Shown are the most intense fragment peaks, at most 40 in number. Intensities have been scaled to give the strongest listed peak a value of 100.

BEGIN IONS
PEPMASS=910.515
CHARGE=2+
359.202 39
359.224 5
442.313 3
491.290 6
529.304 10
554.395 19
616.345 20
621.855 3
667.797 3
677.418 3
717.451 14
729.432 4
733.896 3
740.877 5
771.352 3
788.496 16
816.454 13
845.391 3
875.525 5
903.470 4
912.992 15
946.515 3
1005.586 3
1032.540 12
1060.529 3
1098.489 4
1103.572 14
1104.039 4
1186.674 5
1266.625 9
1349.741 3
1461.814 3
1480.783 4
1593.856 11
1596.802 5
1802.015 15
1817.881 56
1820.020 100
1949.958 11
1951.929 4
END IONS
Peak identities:
mz,ion
359.202,y3 +PSR
529.304,y5 +GI
616.345,y6 +S
729.432,y7 +I
816.454,y8 +S
1032.540,y10 +SE
1103.572,y11 +A
1266.625,y12 +Y
1480.783,y13 +K(+86.04)
740.877,y13(2+)
1593.856,y14 +I
554.395,b4
717.451,b5 +Y
788.496,b6 +A
875.525,b7 +S
1461.814,b13
1186.674,b10-18
1820.020,p
491.290,IK(+86.04)Y internal
Putative IDs:
* LLIK(+86.04)YASESISGIPSR, fairly confident
Modified residues: hydroxyisobutyrylation on K4 | Formula: C82H138N20O26 | Matched intensity: 67% | Backbone bonds with an ion: 11 of 15 | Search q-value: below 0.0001 | Protein: Immunoglobulin kappa variable 5-48 (Igkv5-48, P01642) | Residues the ladder does not order: G12-I13, P14-R16

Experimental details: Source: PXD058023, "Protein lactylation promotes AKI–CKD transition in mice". The sample is from Mus musculus. Sample conditions: material: kidney. Proteins were cut into peptides with trypsin. Instrument of acquisition: timsTOF Pro. Multiply charged fragments may be listed at their singly charged m/z, since the data were charge-deconvoluted.